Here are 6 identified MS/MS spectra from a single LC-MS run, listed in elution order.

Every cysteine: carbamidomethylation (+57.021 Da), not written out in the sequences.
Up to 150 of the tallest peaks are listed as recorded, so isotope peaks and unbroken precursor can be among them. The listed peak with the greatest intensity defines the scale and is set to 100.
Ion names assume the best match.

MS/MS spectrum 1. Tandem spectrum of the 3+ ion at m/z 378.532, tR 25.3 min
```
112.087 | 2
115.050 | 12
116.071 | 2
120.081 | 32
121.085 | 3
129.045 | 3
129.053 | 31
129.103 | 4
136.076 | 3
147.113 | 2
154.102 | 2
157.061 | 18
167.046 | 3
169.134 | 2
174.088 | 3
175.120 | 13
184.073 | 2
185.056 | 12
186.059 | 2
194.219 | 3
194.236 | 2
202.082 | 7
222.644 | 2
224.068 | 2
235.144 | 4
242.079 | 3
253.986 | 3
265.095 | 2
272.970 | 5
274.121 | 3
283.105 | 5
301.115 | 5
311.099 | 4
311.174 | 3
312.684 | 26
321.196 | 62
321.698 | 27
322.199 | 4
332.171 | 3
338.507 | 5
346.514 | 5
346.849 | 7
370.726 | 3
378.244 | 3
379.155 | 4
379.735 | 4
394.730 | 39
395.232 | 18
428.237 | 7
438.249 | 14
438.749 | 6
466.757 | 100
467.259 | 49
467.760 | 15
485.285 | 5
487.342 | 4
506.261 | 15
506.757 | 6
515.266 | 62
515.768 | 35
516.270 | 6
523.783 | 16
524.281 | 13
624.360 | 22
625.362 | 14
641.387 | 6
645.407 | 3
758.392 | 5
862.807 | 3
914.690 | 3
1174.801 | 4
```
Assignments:
| m/z | ion |
|---|---|
| 466.757 | y8^2+ |
| 515.266 | y9-17^2+ |
| 321.196 | y5^2+ |
| 467.259 | y8^2+ isotope |
| 394.730 | y6^2+ |
| 515.768 | y9-17^2+ isotope |
| 120.081 | F immonium |
| 321.698 | y5^2+ isotope |
| 312.684 | y5-17^2+ |
| 624.360 | y5-17 |
| 395.232 | y6^2+ isotope |
| 523.783 | y9^2+ |
| 467.760 | y8^2+ 2nd isotope |
| 625.362 | y5-17 isotope |
| 438.249 | y7^2+ |
| 175.120 | y1 |
| 524.281 | y9^2+ isotope |
| 185.056 | b2-17 |
| 202.082 | b2 |
| 428.237 | y3-17 |
| 641.387 | y5 |
| 516.270 | y9-17^2+ 2nd isotope |
| 438.749 | y7^2+ isotope |
| 322.199 | y5^2+ 2nd isotope |
| 311.174 | internal PVN |
| 121.085 | F immonium isotope |
| 242.079 | b3-17 |
| 174.088 | a2 |
| 186.059 | b2-17 isotope |
| 184.073 | b2-18 |
| 112.087 | R-17 immonium |
Best candidate: SNGSFPVNRR [0.99]
Modifications: none
Precursor neutral mass: 1132.574 Da
Order not shown by the fragments: P6-R9

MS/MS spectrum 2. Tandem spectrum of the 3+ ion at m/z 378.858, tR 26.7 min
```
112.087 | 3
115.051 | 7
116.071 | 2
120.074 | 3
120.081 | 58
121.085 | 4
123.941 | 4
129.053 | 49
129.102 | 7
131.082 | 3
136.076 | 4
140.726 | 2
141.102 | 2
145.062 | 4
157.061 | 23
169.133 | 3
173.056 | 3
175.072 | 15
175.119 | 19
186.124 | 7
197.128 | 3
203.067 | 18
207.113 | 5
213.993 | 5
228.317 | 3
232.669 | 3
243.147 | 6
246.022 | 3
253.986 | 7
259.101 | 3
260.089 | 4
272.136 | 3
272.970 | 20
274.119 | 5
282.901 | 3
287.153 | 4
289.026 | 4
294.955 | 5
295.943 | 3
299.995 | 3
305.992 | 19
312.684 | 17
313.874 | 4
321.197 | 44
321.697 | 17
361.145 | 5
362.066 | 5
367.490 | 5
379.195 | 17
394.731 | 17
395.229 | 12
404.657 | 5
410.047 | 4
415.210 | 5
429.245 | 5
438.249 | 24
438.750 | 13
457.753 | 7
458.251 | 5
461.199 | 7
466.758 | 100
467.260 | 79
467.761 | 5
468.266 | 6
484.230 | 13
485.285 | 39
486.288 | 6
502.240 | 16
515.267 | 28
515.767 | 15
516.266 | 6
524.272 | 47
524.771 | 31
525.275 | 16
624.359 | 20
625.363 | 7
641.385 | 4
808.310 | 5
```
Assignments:
| m/z | ion |
|---|---|
| 466.758 | y8^2+ |
| 467.260 | y8^2+ isotope |
| 120.081 | F immonium |
| 524.272 | y9^2+ |
| 321.197 | y5^2+ |
| 524.771 | y9^2+ isotope |
| 515.267 | y9-18^2+ |
| 438.249 | y7^2+ |
| 624.359 | y5-17 |
| 175.119 | y1 |
| 203.067 | b2 |
| 312.684 | y5-17^2+ |
| 394.731 | y6^2+ |
| 321.697 | y5^2+ isotope |
| 525.275 | y9^2+ 2nd isotope |
| 515.767 | y9-18^2+ isotope |
| 175.072 | a2 |
| 438.750 | y7^2+ isotope |
| 395.229 | y6^2+ isotope |
| 625.363 | y5-17 isotope |
| 457.753 | y8-18^2+ |
| 468.266 | y8^2+ 3rd isotope |
| 516.266 | y9-18^2+ 2nd isotope |
| 458.251 | y8-18^2+ isotope |
| 467.761 | y8^2+ 2nd isotope |
| 429.245 | y7-18^2+ |
| 145.062 | internal GS |
| 260.089 | b3 |
| 641.385 | y5 |
| 121.085 | F immonium isotope |
| 197.128 | internal PV |
| 169.133 | internal PV-28 |
| 173.056 | internal N[+0.9840]G |
| 112.087 | R-17 immonium |
Best candidate: SN[+0.9840]GSFPVNRR [0.90]
Modifications: deamidation on N2
Precursor neutral mass: 1133.552 Da
Order not shown by the fragments: P6-R9

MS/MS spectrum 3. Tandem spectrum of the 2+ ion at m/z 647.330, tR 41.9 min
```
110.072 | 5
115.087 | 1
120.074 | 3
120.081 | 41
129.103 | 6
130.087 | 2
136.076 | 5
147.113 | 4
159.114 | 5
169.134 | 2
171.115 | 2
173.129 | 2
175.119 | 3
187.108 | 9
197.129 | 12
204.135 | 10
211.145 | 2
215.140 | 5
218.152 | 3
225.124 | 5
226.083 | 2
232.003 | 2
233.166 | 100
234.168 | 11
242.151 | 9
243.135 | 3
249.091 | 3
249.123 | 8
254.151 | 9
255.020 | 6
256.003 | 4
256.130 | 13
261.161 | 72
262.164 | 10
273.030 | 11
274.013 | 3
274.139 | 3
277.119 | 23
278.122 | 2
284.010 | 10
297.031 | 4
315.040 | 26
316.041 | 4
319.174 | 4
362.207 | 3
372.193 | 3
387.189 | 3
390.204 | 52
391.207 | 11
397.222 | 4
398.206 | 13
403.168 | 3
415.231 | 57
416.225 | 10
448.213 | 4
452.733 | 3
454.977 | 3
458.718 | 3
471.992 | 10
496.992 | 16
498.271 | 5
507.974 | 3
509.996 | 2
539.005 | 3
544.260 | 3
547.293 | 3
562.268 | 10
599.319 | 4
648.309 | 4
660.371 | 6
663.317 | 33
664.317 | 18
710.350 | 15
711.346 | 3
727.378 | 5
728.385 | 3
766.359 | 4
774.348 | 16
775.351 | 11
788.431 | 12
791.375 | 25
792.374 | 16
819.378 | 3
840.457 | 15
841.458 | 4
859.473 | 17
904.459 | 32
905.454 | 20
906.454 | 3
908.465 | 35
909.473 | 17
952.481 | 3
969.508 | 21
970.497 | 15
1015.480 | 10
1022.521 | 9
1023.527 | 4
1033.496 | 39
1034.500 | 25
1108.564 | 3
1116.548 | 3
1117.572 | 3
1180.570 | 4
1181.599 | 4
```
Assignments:
| m/z | ion |
|---|---|
| 233.166 | a2 |
| 261.161 | b2 |
| 415.231 | y4 |
| 390.204 | b3 |
| 120.081 | F immonium |
| 1033.496 | y9 |
| 663.317 | y6 |
| 904.459 | y8 |
| 791.375 | y7 |
| 1034.500 | y9 isotope |
| 277.119 | internal FE |
| 969.508 | y9-64 |
| 905.454 | y8 isotope |
| 664.317 | y6 isotope |
| 774.348 | y7-17 |
| 792.374 | y7 isotope |
| 840.457 | y8-64 |
| 398.206 | y4-17 |
| 391.207 | b3 isotope |
| 234.168 | a2 isotope |
| 775.351 | y7-17 isotope |
| 562.268 | y5 |
| 262.164 | b2 isotope |
| 204.135 | y2 |
| 242.151 | internal IQ |
| 187.108 | y2-17 |
| 249.123 | internal FE-28 |
| 129.103 | y1-18 |
| 225.124 | internal EI-18 |
| 727.378 | y7-64 |
| 498.271 | y5-64 |
| 215.140 | internal EI-28 |
| 599.319 | y6-64 |
| 841.458 | y8-64 isotope |
| 397.222 | y4-18 |
| 147.113 | y1 |
| 1180.570 | y10 |
| 728.385 | y7-64 isotope |
| 906.454 | y8 2nd isotope |
| 362.207 | a3 |
| 372.193 | b3-18 |
| 452.733 | y8^2+ |
| 243.135 | internal EI |
| 249.091 | internal TM[+15.9949] |
| 387.189 | y7-18^2+ |
| 130.087 | y1-17 |
| 278.122 | internal FE isotope |
Best candidate: IFEIQTM[+15.9949]PNGK [0.99]
Modifications: oxidation on M7
Precursor neutral mass: 1292.645 Da
Order not shown by the fragments: P8-N9

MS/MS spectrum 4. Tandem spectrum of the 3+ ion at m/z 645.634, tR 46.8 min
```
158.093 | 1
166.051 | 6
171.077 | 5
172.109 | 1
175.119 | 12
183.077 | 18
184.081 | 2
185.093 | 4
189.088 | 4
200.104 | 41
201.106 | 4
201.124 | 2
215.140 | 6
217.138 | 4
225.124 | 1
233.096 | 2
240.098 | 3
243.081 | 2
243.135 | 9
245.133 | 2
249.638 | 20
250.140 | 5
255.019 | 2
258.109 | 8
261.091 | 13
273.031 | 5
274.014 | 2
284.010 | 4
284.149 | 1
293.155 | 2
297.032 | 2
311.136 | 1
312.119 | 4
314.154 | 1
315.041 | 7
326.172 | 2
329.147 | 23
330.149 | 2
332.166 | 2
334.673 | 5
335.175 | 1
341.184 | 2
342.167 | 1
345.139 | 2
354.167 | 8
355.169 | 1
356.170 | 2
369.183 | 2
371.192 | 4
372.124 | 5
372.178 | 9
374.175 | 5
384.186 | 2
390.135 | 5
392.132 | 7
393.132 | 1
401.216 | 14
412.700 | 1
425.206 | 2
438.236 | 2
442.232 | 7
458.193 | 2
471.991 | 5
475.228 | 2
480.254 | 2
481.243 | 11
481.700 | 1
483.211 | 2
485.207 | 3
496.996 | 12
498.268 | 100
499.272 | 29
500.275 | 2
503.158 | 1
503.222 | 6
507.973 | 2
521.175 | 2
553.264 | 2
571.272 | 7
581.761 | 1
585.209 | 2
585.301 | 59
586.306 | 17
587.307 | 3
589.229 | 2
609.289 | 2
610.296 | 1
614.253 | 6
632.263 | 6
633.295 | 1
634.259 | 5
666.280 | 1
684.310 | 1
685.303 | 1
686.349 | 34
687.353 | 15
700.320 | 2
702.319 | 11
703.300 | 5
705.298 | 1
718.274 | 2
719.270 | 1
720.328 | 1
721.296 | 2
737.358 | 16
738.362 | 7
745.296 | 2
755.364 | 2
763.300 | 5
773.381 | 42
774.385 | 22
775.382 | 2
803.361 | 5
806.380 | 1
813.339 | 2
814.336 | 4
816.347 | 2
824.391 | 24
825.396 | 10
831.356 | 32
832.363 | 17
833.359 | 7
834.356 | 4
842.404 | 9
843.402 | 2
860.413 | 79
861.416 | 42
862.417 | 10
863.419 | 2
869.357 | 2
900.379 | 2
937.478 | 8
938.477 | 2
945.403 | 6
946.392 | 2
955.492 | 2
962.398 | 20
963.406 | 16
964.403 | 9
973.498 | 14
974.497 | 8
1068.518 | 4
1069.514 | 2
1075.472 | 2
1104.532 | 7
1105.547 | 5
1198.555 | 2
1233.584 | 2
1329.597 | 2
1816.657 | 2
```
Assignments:
| m/z | ion |
|---|---|
| 498.268 | y4 |
| 860.413 | y8 |
| 585.301 | y5 |
| 861.416 | y8 isotope |
| 773.381 | y7 |
| 200.104 | b2 |
| 686.349 | y6 |
| 831.356 | b7 |
| 499.272 | y4 isotope |
| 329.147 | b3 |
| 774.385 | y7 isotope |
| 962.398 | b8 |
| 249.638 | y4^2+ |
| 183.077 | b2-17 |
| 832.363 | b7 isotope |
| 586.306 | y5 isotope |
| 963.406 | b8 isotope |
| 687.353 | y6 isotope |
| 973.498 | y9 |
| 401.216 | y3 |
| 261.091 | internal EM |
| 175.119 | y1 |
| 702.319 | b6 |
| 481.243 | y4-17 |
| 862.417 | y8 2nd isotope |
| 372.178 | internal ELE |
| 243.135 | internal EL |
| 842.404 | y8-18 |
| 964.403 | b8 2nd isotope |
| 354.167 | internal ELE-18 |
| 258.109 | internal QE |
| 974.497 | y9 isotope |
| 833.359 | b7 2nd isotope |
| 392.132 | internal MEM |
| 442.232 | b4 |
| 571.272 | b5 |
| 1104.532 | y10 |
| 503.222 | internal ELEM |
| 215.140 | internal EL-28 |
| 374.175 | internal LEM |
| 372.124 | internal EME-18 |
| 171.077 | internal ST-18 |
| 334.673 | y6-18^2+ |
| 803.361 | a7 |
| 250.140 | y4^2+ isotope |
| 390.135 | internal EME |
| 371.192 | internal QEL |
| 185.093 | internal SP |
| 834.356 | b7 3rd isotope |
| 217.138 | internal ML-28 |
| 201.106 | b2 isotope |
| 189.088 | internal ST |
| 312.119 | b3-17 |
| 814.336 | b7-17 |
| 587.307 | y5 2nd isotope |
| 240.098 | internal QE-18 |
| 243.081 | internal EM-18 |
| 480.254 | y4-18 |
| 233.096 | internal EM-28 |
| 293.155 | y5^2+ |
| 755.364 | y7-18 |
| 425.206 | b4-17 |
| 553.264 | b5-18 |
| 521.175 | internal EMEM |
| 201.124 | internal LS |
| 843.402 | y8-18 isotope |
| 245.133 | internal ML |
| 775.382 | y7 2nd isotope |
| 863.419 | y8 3rd isotope |
| 955.492 | y9-18 |
| 813.339 | b7-18 |
| 332.166 | internal MLS |
| 1233.584 | y11 |
| 330.149 | b3 isotope |
| 384.186 | y3-17 |
| 184.081 | b2-17 isotope |
| 500.275 | y4 2nd isotope |
| 684.310 | b6-18 |
| 284.149 | y5-18^2+ |
| 335.175 | y6-18^2+ isotope |
| 172.109 | a2 |
| 355.169 | internal ELE-18 isotope |
| 314.154 | internal MLS-18 |
| 393.132 | internal MEM isotope |
| 225.124 | internal EL-18 |
| 311.136 | b3-18 |
| 158.093 | y1-17 |
Best candidate: AQELEMEMLSSTSPPER [0.99]
Modifications: none
Precursor neutral mass: 1933.880 Da
Order not shown by the fragments: A1-Q2, P15-E16

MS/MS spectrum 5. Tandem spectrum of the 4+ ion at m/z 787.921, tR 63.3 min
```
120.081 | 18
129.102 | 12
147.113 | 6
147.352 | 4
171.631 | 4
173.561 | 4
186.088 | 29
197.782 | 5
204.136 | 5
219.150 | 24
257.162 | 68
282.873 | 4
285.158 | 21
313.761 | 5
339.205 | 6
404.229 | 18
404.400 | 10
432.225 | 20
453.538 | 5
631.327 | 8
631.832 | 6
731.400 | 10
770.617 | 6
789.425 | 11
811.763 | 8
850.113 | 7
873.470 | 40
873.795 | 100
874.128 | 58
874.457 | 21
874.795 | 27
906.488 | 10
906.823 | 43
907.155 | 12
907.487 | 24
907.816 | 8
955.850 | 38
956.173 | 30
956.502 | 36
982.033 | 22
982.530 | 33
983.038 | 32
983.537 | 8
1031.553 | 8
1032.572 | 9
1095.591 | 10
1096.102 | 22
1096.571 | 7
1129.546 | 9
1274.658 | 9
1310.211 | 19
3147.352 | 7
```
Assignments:
| m/z | ion |
|---|---|
| 257.162 | a4 |
| 873.470 | y23^3+ |
| 982.530 | b27^3+ |
| 186.088 | b3 |
| 982.033 | y17^2+ |
| 1096.102 | y19^2+ isotope |
| 285.158 | b4 |
| 432.225 | b5 |
| 120.081 | F immonium |
| 404.229 | a5 |
| 129.102 | y1-18 |
| 906.488 | y24^3+ |
| 1095.591 | y19^2+ |
| 1031.553 | y18^2+ |
| 631.327 | y10^2+ |
| 147.113 | y1 |
| 631.832 | y10^2+ isotope |
| 204.136 | y2 |
Best candidate: AGGVFVADEIQVGFGRVGKHFWAFQLQGK [0.90]
Modifications: none
Precursor neutral mass: 3147.655 Da
Order not shown by the fragments: A1-G3, A7-I10, G13-K19, H20-Q27

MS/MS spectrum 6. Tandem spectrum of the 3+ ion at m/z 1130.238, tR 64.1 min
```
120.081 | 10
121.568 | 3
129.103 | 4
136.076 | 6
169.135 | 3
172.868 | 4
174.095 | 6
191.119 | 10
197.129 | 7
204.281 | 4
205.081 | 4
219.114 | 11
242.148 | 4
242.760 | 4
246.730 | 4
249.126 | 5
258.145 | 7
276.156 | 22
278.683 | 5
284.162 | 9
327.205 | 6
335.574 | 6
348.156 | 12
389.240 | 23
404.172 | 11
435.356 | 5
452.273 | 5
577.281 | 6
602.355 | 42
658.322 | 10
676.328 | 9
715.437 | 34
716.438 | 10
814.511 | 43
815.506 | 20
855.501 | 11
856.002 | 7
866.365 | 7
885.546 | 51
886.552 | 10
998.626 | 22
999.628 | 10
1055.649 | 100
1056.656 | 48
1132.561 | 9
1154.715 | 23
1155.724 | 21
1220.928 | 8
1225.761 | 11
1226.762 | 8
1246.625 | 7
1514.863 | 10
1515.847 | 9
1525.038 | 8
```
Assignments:
| m/z | ion |
|---|---|
| 1055.649 | y10 |
| 885.546 | y8 |
| 1056.656 | y10 isotope |
| 814.511 | y7 |
| 602.355 | y5 |
| 715.437 | y6 |
| 389.240 | y3 |
| 1154.715 | y11 |
| 998.626 | y9 |
| 276.156 | y2 |
| 1155.724 | y11 isotope |
| 348.156 | internal FEA |
| 1225.761 | y12 |
| 716.438 | y6 isotope |
| 886.552 | y8 isotope |
| 120.081 | F immonium |
| 999.628 | y9 isotope |
| 284.162 | internal SPV |
| 1226.762 | y12 isotope |
| 258.145 | y2-18 |
| 197.129 | internal PV |
| 327.205 | internal VLN |
| 136.076 | Y immonium |
| 249.126 | internal TF |
| 129.103 | y1-18 |
| 169.135 | internal PV-28 |
Best candidate: [+42.0106]-AFEATGVEYFNTFGGSPVSCAVGLAVLNVLEK [0.90]
Modifications: acetylation on the N-terminus
Precursor neutral mass: 3387.692 Da
Order not shown by the fragments: A1-C20, N28-V29, E31-K32

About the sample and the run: The sample derives from Homo sapiens. Proteins were proteolysed with trypsin. Note that fragmentation was by HCD.